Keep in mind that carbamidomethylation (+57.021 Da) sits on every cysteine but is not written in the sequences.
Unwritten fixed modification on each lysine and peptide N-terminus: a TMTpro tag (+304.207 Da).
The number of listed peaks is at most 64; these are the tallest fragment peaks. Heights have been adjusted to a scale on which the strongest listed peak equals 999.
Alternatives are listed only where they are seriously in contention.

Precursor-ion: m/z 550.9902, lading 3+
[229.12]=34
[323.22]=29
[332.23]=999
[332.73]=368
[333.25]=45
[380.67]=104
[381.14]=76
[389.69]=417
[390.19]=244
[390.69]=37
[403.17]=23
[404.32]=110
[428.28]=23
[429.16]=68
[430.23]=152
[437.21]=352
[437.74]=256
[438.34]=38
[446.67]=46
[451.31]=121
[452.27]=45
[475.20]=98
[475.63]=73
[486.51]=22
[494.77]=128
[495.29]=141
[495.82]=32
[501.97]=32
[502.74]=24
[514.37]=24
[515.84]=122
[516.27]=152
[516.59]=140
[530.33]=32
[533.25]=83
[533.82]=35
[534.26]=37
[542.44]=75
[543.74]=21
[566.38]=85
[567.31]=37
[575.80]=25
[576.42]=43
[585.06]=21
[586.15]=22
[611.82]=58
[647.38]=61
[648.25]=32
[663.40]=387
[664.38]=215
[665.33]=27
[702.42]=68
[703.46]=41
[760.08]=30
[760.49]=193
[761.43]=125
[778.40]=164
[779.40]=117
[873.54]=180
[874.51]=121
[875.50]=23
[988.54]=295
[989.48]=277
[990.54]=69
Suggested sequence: VAGDLIDPDK
Certainty: uncertain, 50%
Close rivals: VAGDIIDPDK (uncertain, 50%)
Mass alone cannot separate the I and L versions.
Fragment assignments (top candidate):
332.23: y3++
380.67: b5++
389.69: y4++
404.32: b1
428.28: b6-H2O++
437.21: b6++
451.31: y1
452.27: y1 isotope
475.20: b2
494.77: b7++
514.37: b3-H2O
566.38: y2
567.31: y2 isotope
647.38: b4
648.25: b4 isotope
663.40: y3
664.38: y3 isotope
760.49: b5
778.40: y4
873.54: b6
874.51: b6 isotope
988.54: b7

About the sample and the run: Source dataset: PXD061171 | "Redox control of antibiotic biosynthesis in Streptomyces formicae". Material from Streptomyces formicae was analysed. Sample details: material: whole-cell biomass; medium: SFM agar; time: 5 days growth. Digest: trypsin. Peptides were fragmented with CID and the spectra were recorded on Orbitrap Eclipse. Expect fragment mass errors of up to 0.5 m/z.